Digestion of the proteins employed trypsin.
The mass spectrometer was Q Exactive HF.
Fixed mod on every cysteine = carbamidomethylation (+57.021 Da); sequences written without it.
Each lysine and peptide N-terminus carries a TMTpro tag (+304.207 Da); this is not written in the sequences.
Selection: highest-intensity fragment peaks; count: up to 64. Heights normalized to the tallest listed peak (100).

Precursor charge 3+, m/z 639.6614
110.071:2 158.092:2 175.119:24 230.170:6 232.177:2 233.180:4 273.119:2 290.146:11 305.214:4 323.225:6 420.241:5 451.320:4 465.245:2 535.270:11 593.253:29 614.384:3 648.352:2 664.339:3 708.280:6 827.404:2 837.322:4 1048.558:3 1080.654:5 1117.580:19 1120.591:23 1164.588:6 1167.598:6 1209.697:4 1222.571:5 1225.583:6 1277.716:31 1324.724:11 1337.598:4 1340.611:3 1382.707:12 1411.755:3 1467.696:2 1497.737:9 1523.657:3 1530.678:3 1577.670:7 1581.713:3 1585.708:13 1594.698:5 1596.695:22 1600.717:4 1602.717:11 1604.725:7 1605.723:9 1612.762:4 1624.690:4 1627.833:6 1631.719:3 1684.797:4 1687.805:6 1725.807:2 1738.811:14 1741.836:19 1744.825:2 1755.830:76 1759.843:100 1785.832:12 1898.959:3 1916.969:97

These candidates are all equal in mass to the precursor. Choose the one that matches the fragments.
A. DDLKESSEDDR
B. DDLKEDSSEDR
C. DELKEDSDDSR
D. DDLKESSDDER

B fits best. b and y ions matched to peaks: 12 for A, 15 for B, 3 for C and 10 for D.

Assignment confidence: very high, 99%
Marked peaks:
1916.969 → prec
593.253 → y5
175.119 → y1
1382.707 → y9
1324.724 → b6
290.146 → y2
535.270 → b2
1497.737 → y10
708.280 → y6
1627.833 → b9
420.241 → b1
1080.654 → b4
305.214 → cleaved tag
1209.697 → b5
837.322 → y7
1411.755 → b7
158.092 → y1-17
273.119 → y2-17
648.352 → b3